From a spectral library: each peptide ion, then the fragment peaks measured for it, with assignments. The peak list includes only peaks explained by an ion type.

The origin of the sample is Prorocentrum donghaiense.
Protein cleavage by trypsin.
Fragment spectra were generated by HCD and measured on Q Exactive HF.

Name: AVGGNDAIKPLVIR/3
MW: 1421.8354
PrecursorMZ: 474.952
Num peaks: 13
143.117 100 a2+
171.112 19 b2+
172.070 2 internal GN
175.118 13 y1+
229.093 2 internal GGN
230.076 2 internal ND
288.204 2 y2+
310.213 2 internal PLV
344.119 8 internal GGND
597.406 53 y5+
725.500 27 y6+
838.585 14 y7+
909.616 5 y8+
Match probability: 99%

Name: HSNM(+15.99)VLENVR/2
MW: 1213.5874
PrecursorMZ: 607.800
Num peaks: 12
110.071 100 immonium H
175.118 9 y1+
197.102 3 a2+
225.098 27 b2+
388.226 2 y3+
517.270 2 y4+
630.361 6 y5+
729.426 4 y6+
812.464 3 y7-CH4SO+
926.496 10 y8-CH4SO+
1013.537 18 y9-CH4SO+
1077.522 4 y9+
Match probability: 99%

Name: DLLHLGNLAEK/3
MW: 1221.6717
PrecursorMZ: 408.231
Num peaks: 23
102.055 6 immonium E
110.071 38 immonium H
129.102 19 y1-H2O+
130.086 15 y1-NH3+
147.112 22 y1+
172.071 2 internal GN
201.123 100 a2+
223.155 14 internal LH-CO
229.119 11 b2+
240.134 8 b4++
251.150 44 internal LH
258.143 13 y2-H2O+
276.154 12 y2+
285.156 4 internal LGN
347.191 18 y3+
364.234 8 internal LLH
460.274 3 y4+
479.262 2 b4+
574.318 2 y5+
631.341 10 y6+
649.369 2 b6+
744.424 18 y7+
763.409 3 b7+
Match probability: 99%

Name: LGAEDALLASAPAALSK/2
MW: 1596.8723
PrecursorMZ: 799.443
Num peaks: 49
101.071 13 internal GA-CO
102.056 4 immonium E
129.066 13 internal GA
129.102 47 y1-H2O+
130.086 10 y1-NH3+
143.118 5 a2+
147.113 28 y1+
157.133 10 internal AL-CO
169.097 13 internal AP
171.112 39 b2+
183.113 16 internal LS-H2O
185.129 12 internal AL
187.071 6 internal DA
199.180 5 internal LL-CO
201.087 17 internal AE
201.123 15 internal LS
227.175 4 internal LL
234.145 27 y2+
240.134 25 internal APA
242.150 35 b3+
258.108 13 internal GAE
298.212 6 internal ALL
300.154 27 internal DAL
311.172 6 internal APAA
316.113 22 internal AED
327.167 6 internal ASAP
343.197 10 a4+
347.229 24 y3+
353.218 15 internal PAAL
371.192 19 b4+
373.135 15 internal GAED
413.240 5 internal DALL
418.266 15 y4+
429.199 6 internal EDAL
468.206 22 b5-H2O+
486.220 12 b5+
529.263 11 a6+
557.257 24 b6+
586.355 100 y6+
614.347 22 y13++
652.328 10 b7-H2O+
657.393 24 y7+
670.341 16 b7+
744.424 59 y8+
815.460 87 y9+
928.543 67 y10+
1041.632 27 y11+
1112.661 11 y12+
1227.697 11 y13+
Match probability: 99%

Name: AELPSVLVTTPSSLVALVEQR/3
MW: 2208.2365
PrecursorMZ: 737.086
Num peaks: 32
101.071 18 immonium Q
102.055 16 immonium E
158.092 5 y1-NH3+
173.092 33 a2+
175.119 43 y1+
201.087 98 b2+
254.113 18 internal PSS-H2O
266.149 20 y4++
272.122 12 internal PSS
284.159 26 internal PSV
284.196 13 internal LVA
286.146 5 y2-NH3+
303.176 48 y2+
314.170 19 b3+
385.206 11 internal PSSL
397.245 30 internal LPSV
432.219 31 y3+
496.312 25 internal PSVLV
531.289 56 y4+
597.327 14 b6+
644.371 56 y5+
698.394 4 y6-NH3+
710.408 5 b7+
715.410 100 y6+
809.486 5 b8+
814.477 55 y7+
927.560 6 y8+
1014.583 12 y9+
1101.627 7 y10+
1198.685 37 y11+
1264.696 5 b13-H2O+
1400.761 7 y13+
Match probability: 99%

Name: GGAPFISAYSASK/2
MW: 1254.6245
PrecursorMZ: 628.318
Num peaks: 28
115.050 3 b2+
120.081 31 immonium F
129.102 38 y1-H2O+
130.086 11 y1-NH3+
136.075 56 immonium Y
141.102 4 internal AP-CO
147.112 16 y1+
169.097 5 internal AP
186.087 14 b3+
216.133 5 y2-H2O+
217.133 93 internal PF-CO
226.117 3 internal GAP
233.164 5 internal FI-CO
234.145 20 y2+
245.128 100 internal PF
261.158 3 internal FI
283.140 4 b4+
305.181 5 y3+
358.211 15 internal PFI
392.213 19 y4+
430.208 5 b5+
555.274 16 y5+
626.310 16 y6+
713.344 74 y7+
808.422 3 y8-H2O+
826.428 72 y8+
973.496 33 y9+
1070.552 13 y10+
Match probability: 99%